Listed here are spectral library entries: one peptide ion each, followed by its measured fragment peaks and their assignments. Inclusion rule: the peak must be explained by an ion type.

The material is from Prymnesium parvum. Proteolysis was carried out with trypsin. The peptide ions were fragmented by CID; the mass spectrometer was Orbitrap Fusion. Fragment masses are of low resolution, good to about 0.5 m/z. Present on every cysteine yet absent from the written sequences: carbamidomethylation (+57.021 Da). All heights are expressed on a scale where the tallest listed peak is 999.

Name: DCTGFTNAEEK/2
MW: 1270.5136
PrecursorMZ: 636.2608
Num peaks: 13
259.08 82 y2-NH3 or b2-NH3
276.06 430 b2
377.12 159 b3
405.14 91 y3
476.23 73 y4
573.29 109 y5-NH3
581.24 250 b5
590.29 217 y5
627.75 999 precursor-H2O++
691.38 429 y6
838.37 95 y7
895.42 359 y8
996.47 371 y9
Estimated confidence: 0.99

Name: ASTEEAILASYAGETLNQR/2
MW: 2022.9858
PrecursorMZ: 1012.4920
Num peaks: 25
417.27 331 y3
631.41 492 y5
632.33 149 y5 M+1
702.38 280 b7
760.48 220 y6
797.48 188 b8-H2O
815.41 300 b8
817.50 999 y7
818.35 193 y7 M+1
886.50 326 b9
888.53 780 y8
889.47 141 y8 M+1
973.40 153 b10
1003.48 335 precursor-H2O++
1051.51 386 y9
1118.52 402 b11-H2O
1138.68 878 y10
1139.67 404 y10 M+1
1207.56 438 b12
1209.61 565 y11
1210.49 221 y11 M+1
1322.78 386 y12
1393.73 290 b14
1589.76 252 b16-H2O
1607.76 195 b16
Estimated confidence: 0.99